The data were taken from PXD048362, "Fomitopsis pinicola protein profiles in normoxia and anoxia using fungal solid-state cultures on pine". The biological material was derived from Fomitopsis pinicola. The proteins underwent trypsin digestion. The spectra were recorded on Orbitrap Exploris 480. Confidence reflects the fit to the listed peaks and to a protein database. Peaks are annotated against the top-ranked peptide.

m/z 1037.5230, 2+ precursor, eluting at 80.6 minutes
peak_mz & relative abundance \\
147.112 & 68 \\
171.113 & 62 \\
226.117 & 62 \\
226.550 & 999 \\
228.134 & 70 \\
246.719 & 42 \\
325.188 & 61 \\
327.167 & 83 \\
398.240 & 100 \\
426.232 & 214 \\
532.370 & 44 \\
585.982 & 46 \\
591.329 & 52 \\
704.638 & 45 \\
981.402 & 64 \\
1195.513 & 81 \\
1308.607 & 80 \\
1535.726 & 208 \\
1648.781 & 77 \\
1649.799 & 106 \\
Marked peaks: 147.112 -> y1 | 171.113 -> a2 | 228.134 -> int. IGG | 325.188 -> int. PQV | 327.167 -> b3 | 398.240 -> a4 | 426.232 -> b4 | 591.329 -> y5 | 981.402 -> y8 | 1195.513 -> y10 | 1308.607 -> y11 | 1535.726 -> y14 | 1648.781 -> y15
Candidates, best first:
- TPQVIGGLLDVDC(+57.02)DETTIK [fairly high]
Formula: C88H148N22O33S
Calculated mass: 2073.0300 Da
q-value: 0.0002
Residues the ladder does not order: T1-Q3, G6-L8, D10-V11, D12-D14, E15-I18